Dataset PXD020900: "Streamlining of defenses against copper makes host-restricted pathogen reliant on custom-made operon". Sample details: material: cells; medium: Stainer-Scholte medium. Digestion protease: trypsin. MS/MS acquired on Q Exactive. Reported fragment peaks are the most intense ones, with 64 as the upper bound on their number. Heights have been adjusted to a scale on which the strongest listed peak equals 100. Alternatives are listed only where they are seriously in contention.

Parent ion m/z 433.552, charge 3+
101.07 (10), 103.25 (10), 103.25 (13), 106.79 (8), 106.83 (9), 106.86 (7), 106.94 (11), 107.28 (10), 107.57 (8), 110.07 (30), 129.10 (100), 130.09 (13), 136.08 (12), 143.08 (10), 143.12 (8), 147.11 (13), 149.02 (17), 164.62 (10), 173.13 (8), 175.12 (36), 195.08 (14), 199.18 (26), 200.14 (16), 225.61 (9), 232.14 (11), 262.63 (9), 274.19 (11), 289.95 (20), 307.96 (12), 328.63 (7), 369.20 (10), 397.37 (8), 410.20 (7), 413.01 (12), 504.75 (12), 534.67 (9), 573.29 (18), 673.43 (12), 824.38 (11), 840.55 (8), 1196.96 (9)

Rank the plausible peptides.
1) IITM(+15.99)NHGFHGR [0.99]

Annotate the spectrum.
* 110.07 = H immonium
* 175.12 = y(1)
* 199.18 = a(2)
* 232.14 = y(2)
* 369.20 = y(3)
* 573.29 = y(5)
* 824.38 = y(7)

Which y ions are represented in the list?
y1, y2, y3, y5 and y7.